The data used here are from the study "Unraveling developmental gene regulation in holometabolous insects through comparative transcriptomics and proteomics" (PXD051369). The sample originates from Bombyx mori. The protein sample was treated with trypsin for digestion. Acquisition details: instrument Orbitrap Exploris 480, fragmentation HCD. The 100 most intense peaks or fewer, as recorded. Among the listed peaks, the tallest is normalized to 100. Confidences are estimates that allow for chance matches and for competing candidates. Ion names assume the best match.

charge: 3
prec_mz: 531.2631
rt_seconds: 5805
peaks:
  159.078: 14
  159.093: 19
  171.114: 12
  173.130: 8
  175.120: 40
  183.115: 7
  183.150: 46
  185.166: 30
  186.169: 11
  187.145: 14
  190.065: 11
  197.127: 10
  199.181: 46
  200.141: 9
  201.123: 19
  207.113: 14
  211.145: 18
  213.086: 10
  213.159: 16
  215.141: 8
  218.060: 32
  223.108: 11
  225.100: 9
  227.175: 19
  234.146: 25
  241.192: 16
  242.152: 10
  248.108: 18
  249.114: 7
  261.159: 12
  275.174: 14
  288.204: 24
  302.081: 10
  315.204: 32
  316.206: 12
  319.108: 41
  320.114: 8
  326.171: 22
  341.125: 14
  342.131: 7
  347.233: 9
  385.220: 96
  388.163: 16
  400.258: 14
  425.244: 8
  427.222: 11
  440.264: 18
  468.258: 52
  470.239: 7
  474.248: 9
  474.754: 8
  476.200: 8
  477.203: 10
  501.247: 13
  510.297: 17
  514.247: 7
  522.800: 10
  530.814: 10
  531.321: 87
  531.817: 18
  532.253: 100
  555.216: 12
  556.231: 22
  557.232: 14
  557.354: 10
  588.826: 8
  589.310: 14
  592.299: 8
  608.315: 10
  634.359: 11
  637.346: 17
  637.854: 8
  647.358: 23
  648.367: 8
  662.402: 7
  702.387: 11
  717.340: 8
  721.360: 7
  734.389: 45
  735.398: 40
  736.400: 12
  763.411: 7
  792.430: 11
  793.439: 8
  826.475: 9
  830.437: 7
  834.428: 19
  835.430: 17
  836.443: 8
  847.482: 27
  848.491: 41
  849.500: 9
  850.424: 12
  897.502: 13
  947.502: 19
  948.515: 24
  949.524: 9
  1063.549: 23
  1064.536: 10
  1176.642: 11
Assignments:
mz,ion
234.146,y2 +SK
347.233,y3 +L
510.297,y4 +Y
647.358,y5 +H
734.389,y6 +S
847.482,y7 +I
948.515,y8 +T
1063.549,y9 +D
1176.642,y10 +L
588.826,y10(2+)
637.346,y11(2+) +P
218.060,b2 +C[Carbamidomethyl]G
319.108,b3 +T
830.437,y7-NH3
190.065,a2
326.171,int PLD
388.163,int SHY
427.222,int TPLD
501.247,int ISHY
320.114,b3+i
648.367,y5+i
735.398,y6+i
736.400,y6+2i
949.524,y8+i
First choice: C[Carbamidomethyl]GTPLDTISHYLSK - 99%
Mods: carbamidomethylation on C1 | Formula: C69H110N18O23S | Theoretical neutral mass: 1590.7712 Da | Cleavages seen: 11 of 13 | Protein match: Saccharopine dehydrogenase (NAD(+), L-glutamate-forming) (A0A8R1WK16) | Location: 816-829 | Taxon: Bombyx mori | Order taken from the database: C1-G2, S13-K14